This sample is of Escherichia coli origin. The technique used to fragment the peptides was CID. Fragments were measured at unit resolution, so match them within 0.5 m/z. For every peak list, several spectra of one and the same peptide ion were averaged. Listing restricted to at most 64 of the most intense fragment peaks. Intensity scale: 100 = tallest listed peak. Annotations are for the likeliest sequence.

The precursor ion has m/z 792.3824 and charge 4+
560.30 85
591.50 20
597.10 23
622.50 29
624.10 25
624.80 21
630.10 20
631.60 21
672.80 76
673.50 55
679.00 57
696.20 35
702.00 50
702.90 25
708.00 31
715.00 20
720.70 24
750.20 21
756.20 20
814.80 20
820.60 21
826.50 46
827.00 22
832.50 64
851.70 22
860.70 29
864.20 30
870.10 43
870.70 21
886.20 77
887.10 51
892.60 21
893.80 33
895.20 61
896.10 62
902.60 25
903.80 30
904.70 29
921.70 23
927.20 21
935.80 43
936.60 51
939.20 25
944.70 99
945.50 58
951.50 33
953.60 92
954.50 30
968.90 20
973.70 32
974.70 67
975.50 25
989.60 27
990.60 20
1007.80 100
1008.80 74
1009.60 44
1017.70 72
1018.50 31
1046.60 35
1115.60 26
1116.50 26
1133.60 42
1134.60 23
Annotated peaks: 560.30 y6, 591.50 b9++, 631.60 y13++, 673.50 y7, 860.70 b13++, 902.60 y9, 903.80 b14++, 953.60 b15++, 974.70 b26+++, 989.60 y10, 990.60 y10 iso1, 1017.70 b16++, 1046.60 y11, 1115.60 y12-H2O, 1133.60 y12, 1134.60 y12 iso1
Possible peptides:
  QQEEPEHFRLDYFSVQSGSNDIATAAVK (99%)
Mods: none | Calculated monoisotopic mass: 3165.5003 Da | Explained intensity: 27% | Bond coverage: 11 of 27 | From protein: 2-isopropylmalate synthase (leuA, P09151) | Residues: 384-411